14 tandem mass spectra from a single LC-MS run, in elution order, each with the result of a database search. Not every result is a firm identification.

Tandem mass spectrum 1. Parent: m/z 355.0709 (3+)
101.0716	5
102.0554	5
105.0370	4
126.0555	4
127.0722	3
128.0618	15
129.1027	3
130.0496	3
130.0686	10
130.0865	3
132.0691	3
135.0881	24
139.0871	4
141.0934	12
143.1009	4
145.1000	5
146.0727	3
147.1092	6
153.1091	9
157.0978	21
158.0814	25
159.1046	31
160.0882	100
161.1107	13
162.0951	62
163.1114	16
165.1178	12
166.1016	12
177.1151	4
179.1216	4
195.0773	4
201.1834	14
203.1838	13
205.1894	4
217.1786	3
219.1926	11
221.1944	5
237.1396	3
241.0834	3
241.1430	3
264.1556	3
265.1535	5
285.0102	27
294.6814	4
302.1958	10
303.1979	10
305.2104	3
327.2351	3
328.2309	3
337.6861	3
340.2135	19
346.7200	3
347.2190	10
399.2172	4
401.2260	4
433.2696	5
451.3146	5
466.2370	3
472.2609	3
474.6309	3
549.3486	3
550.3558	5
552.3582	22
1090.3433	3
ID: no reliable match

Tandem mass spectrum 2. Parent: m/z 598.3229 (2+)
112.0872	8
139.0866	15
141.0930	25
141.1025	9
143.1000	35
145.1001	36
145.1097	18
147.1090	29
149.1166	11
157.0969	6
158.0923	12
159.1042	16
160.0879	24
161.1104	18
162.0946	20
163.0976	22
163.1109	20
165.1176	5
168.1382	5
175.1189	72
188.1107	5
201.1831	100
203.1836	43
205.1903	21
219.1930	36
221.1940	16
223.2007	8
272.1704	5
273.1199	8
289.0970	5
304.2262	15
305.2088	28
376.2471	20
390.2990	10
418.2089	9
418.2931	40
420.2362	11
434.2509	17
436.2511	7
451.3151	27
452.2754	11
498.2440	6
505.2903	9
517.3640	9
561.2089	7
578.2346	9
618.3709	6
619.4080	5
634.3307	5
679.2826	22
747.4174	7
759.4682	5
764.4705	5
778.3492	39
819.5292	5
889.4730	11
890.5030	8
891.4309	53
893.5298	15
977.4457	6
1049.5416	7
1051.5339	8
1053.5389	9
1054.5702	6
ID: (itraq8)-IVTC(cam)GADR
Probability correct: 85%
Could also be: something unlisted, probability 15%
Fragment assignments:
immonium R-NH3: 112.0872
y1-NH3+: 158.0923
y1+: 175.1189
y2-NH3+: 273.1199
int C(cam)GA: 289.0970
a1+: 390.2990
y4+: 418.2089
b1+: 418.2931
b2+: 517.3640
y5-NH3+: 561.2089
y5+: 578.2346
y6+: 679.2826
y7+: 778.3492

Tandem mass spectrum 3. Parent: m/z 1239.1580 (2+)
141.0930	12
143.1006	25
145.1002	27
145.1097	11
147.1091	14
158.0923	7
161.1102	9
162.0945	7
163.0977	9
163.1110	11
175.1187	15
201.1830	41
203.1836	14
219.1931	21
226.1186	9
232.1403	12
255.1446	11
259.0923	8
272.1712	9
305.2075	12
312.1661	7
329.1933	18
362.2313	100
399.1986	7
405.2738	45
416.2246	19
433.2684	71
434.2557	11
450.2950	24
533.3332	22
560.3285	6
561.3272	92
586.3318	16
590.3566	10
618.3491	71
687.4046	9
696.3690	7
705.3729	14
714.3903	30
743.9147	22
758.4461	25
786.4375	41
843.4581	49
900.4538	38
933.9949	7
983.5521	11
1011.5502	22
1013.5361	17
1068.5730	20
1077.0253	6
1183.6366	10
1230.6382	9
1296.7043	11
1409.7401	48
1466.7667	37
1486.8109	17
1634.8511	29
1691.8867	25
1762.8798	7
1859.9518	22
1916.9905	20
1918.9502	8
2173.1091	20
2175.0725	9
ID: unknown

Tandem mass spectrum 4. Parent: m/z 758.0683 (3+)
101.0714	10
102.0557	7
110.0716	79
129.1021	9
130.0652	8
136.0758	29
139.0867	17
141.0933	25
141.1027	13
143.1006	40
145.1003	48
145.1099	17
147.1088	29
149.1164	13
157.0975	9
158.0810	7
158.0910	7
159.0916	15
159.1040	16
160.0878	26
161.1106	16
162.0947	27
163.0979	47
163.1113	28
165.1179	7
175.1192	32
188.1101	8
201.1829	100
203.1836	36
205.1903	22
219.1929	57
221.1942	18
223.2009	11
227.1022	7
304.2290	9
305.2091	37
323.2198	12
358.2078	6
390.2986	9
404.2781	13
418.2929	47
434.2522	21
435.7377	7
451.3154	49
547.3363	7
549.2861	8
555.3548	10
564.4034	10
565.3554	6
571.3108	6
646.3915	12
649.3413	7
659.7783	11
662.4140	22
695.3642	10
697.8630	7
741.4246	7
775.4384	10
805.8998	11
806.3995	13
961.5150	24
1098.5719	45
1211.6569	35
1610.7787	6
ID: (itraq8)-ELRPWC(cam)FTTDPNK(itraq8)
Probability correct: 65%
Could also be: something unlisted, probability 35%
Fragment assignments:
immonium E: 102.0557
immonium W: 159.0916
whole tag: 305.2091
b1+: 434.2522
y1+: 451.3154
b2+: 547.3363
y2+: 565.3554
y3+: 662.4140
b8++: 697.8630
b10++: 805.8998
b10++ M+1: 806.3995
y6-H2O+: 961.5150
b10+: 1610.7787

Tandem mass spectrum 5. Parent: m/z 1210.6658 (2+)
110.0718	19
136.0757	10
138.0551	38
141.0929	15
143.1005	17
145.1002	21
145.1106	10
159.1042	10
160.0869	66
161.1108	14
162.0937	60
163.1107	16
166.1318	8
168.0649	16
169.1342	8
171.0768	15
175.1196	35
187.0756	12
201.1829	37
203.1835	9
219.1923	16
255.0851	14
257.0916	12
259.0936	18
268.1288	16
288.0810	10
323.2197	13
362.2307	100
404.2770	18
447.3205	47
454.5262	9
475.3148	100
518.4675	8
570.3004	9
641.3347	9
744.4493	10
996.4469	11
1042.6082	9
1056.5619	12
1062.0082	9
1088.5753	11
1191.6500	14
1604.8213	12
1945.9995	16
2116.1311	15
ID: unknown

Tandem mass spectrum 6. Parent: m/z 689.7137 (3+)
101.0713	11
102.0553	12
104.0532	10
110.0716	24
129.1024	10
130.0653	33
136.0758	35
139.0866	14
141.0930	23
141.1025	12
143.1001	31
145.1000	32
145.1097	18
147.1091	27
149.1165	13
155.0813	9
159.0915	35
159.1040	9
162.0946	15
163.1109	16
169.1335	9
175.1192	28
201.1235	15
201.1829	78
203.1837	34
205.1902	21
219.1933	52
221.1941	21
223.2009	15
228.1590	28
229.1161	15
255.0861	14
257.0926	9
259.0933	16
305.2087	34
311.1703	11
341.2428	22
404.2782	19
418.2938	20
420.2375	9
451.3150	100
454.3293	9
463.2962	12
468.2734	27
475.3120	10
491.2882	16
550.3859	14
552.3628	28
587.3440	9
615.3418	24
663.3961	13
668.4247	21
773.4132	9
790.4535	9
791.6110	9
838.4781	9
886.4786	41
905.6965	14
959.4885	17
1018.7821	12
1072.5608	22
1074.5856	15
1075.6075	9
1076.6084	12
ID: (itraq8)-YFWTGLSDIQTK(itraq8)
Probability correct: 80%
Could also be: something unlisted, probability 20%
Fragment assignments:
immonium Q: 101.0713
immonium Y: 136.0758
immonium W: 159.0915
whole tag: 305.2087
y1+: 451.3150
b1+: 468.2734
y2+: 552.3628
a2+: 587.3440
b2+: 615.3418
y3-NH3+: 663.3961
b5+: 959.4885

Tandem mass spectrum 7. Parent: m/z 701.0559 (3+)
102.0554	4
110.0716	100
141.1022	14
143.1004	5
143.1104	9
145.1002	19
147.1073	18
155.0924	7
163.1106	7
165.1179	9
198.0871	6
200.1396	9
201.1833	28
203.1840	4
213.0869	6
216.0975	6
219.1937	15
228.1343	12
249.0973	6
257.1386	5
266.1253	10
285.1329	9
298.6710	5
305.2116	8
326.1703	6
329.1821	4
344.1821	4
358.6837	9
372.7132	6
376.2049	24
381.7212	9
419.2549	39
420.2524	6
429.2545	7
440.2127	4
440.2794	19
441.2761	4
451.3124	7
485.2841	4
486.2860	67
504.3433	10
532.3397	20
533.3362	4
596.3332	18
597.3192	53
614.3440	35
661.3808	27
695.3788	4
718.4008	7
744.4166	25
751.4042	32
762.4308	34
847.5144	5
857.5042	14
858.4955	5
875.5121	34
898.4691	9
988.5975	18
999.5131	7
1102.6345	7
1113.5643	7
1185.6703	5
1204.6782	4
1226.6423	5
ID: unknown

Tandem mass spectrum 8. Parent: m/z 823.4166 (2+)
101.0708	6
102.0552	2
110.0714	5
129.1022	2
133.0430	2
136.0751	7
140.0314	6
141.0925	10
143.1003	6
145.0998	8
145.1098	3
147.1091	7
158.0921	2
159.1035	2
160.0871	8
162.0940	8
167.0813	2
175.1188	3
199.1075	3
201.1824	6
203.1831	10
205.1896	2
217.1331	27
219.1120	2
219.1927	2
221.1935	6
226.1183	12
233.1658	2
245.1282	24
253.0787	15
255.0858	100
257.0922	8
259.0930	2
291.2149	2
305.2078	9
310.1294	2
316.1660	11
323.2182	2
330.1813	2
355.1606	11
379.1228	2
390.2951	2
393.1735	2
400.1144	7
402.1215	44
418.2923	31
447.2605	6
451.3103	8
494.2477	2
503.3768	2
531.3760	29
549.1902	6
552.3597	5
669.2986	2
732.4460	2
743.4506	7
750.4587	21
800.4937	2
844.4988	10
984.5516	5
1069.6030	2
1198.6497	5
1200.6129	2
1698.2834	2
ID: no peptide assigned

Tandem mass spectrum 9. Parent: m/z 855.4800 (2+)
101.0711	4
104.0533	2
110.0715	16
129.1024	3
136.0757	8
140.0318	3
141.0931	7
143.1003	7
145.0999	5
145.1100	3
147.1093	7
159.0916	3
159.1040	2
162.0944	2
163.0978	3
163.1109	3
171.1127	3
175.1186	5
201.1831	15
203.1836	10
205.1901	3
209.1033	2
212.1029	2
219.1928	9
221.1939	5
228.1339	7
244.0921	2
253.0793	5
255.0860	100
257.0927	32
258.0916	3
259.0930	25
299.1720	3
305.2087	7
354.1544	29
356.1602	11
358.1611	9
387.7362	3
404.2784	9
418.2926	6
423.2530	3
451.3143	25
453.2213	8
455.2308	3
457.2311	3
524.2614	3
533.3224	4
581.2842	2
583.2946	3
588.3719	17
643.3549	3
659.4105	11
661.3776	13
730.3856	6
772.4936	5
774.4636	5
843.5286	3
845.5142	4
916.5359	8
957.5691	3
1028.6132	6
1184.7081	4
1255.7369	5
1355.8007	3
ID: unknown

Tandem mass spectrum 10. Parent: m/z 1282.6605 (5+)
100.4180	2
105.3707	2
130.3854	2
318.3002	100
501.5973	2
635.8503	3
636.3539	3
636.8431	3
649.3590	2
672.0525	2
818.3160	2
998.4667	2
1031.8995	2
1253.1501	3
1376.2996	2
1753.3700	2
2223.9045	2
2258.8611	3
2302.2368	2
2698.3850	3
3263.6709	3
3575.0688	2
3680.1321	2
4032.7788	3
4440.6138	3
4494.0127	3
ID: no peptide assigned

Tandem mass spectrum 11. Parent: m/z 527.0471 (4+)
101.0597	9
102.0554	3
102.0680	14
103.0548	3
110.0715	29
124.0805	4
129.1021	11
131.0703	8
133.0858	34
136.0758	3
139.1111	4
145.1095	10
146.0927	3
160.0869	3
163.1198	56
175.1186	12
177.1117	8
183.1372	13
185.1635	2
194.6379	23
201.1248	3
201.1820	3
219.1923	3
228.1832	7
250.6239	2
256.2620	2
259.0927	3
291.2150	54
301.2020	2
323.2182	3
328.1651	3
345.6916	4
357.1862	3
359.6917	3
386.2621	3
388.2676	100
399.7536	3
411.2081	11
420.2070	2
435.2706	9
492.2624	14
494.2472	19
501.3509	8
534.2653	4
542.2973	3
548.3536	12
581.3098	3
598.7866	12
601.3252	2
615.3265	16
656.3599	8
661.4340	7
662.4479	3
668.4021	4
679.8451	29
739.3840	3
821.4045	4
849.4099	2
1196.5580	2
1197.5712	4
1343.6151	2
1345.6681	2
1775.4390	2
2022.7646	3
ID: unidentified

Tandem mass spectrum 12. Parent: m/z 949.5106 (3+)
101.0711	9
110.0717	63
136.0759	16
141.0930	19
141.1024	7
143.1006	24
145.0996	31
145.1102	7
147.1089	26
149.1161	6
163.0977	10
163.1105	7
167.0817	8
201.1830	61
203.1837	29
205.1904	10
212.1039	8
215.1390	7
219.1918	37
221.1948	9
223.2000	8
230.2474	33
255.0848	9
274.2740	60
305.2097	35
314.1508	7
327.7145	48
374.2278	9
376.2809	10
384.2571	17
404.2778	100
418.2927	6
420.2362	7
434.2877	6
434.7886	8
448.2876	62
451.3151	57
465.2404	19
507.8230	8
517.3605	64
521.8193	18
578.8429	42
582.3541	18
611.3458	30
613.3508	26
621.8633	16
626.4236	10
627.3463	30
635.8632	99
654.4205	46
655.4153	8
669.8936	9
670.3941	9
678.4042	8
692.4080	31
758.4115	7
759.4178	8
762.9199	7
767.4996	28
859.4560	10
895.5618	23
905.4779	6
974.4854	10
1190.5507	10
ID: (itraq8)-IVHLTSSFRFWAC(cam)LGSSAAK(itraq8)
Probability correct: 35%
Could also be: something unlisted, probability 65%
Fragment assignments:
immonium H: 110.0717
whole tag: 305.2097
b3++: 327.7145
b4++: 384.2571
b1+: 418.2927
y1-NH3+: 434.2877
b5++: 434.7886
y1+: 451.3151
b2+: 517.3605
b7++: 521.8193
a3+: 626.4236
b3+: 654.4205
b4+: 767.4996

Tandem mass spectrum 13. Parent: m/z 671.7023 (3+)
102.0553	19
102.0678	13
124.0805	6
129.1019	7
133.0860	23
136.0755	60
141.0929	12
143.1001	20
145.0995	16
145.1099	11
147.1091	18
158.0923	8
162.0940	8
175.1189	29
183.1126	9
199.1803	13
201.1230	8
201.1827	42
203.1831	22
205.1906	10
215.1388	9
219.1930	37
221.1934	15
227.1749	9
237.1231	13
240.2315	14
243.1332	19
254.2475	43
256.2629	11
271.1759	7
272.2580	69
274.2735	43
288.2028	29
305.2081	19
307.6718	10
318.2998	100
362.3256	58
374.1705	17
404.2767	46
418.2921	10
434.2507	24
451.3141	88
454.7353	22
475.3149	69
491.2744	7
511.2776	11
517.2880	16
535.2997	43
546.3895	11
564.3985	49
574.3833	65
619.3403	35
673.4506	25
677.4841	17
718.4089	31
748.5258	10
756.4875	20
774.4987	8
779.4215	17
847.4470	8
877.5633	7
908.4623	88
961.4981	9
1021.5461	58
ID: (itraq8)-VAVVTYNNEVTTEIR with an M+1 precursor
Probability correct: 90%
Fragment assignments:
immonium E: 102.0553
immonium Y: 136.0755
y1-NH3+: 158.0923
y1+: 175.1189
y2-NH3+: 271.1759
y2+: 288.2028
b1+: 404.2767
b2+: 475.3149
a3+: 546.3895
b3+: 574.3833
y5+: 619.3403
b4+: 673.4506
y6+: 718.4089
b5-H2O+: 756.4875
b5+: 774.4987
y7+: 847.4470
y8+: 961.4981

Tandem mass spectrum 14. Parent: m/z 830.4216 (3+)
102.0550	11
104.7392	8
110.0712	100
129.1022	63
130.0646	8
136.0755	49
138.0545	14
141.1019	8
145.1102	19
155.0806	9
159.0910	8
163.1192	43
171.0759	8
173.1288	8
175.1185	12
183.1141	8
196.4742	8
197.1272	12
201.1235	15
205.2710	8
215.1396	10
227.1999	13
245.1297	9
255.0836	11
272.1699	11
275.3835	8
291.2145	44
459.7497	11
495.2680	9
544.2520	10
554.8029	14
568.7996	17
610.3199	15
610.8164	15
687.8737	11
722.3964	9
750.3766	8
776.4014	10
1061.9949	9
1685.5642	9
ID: unidentified

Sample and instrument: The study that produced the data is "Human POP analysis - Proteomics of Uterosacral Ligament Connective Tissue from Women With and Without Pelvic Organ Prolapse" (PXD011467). Derived from Homo sapiens. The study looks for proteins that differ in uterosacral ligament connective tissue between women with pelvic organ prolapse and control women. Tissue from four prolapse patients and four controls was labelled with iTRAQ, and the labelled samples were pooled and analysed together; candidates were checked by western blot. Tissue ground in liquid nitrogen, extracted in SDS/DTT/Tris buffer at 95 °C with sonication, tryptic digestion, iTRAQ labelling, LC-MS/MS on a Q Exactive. Cleaved with trypsin. These spectra were measured on Q Exactive.